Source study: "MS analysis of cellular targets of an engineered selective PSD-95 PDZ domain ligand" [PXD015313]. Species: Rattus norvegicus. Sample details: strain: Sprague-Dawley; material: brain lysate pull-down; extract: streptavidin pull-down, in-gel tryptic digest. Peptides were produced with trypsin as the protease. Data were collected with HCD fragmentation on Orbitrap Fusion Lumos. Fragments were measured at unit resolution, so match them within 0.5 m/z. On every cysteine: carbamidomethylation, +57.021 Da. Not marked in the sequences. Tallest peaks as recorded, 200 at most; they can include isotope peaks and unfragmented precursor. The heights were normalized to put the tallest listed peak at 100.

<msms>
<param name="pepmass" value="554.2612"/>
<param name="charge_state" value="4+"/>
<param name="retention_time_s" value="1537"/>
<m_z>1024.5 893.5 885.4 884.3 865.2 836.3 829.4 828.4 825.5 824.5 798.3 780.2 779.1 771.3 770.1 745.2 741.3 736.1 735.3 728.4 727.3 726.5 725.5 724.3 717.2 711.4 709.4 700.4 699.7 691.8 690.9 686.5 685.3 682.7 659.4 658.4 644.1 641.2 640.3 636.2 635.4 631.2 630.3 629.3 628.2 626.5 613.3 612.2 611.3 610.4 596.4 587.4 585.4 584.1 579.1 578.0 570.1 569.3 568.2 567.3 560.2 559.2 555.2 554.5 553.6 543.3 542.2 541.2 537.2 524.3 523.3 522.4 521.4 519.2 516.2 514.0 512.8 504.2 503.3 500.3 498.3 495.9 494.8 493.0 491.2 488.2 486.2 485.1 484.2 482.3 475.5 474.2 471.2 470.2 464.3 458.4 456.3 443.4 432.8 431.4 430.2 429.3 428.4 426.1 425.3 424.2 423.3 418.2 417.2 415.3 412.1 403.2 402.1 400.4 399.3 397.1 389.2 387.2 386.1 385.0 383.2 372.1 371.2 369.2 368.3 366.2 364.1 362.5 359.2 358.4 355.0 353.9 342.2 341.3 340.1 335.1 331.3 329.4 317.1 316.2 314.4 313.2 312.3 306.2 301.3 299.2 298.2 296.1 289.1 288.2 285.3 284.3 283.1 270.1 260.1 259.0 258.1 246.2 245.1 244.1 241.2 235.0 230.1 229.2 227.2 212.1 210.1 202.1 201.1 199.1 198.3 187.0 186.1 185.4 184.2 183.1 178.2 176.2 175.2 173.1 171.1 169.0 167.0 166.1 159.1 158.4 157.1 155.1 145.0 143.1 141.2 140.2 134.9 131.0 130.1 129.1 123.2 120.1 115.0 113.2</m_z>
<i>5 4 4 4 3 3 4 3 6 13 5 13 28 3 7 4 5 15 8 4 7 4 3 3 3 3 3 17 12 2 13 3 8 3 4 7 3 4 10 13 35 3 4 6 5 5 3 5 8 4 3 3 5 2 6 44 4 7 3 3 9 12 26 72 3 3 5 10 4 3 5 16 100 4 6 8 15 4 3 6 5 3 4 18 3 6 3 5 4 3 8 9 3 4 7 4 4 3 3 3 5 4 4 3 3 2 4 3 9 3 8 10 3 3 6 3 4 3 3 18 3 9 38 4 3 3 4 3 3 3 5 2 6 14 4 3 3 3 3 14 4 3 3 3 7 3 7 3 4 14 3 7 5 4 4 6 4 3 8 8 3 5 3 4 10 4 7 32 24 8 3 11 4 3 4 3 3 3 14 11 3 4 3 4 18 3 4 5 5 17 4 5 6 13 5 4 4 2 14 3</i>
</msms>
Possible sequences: {"AATGEEVSAEDLGGADLHCRR": "99%"}
Modifications: only the fixed ones
Theoretical neutral mass: 2213.0131 Da
Error: +1.2 ppm
Intensity explained: 27%
Precursor neutral mass: 2213.016 Da
Peaks accounted for:
115.0	a2
143.1	b2
175.2	y1
244.1	b3
301.3	b4
371.2	y5 2+
430.2	b5
474.2	y3-NH3
491.2	y3
493.0	y8 2+
521.4	y9 2+
541.2	b6-H2O
559.2	b6
578.0	y10 2+
635.4	y11 2+
640.3	b7-H2O
641.2	b7-H2O M+1
699.7	y12 2+
735.3	y13 2+
779.1	y14 2+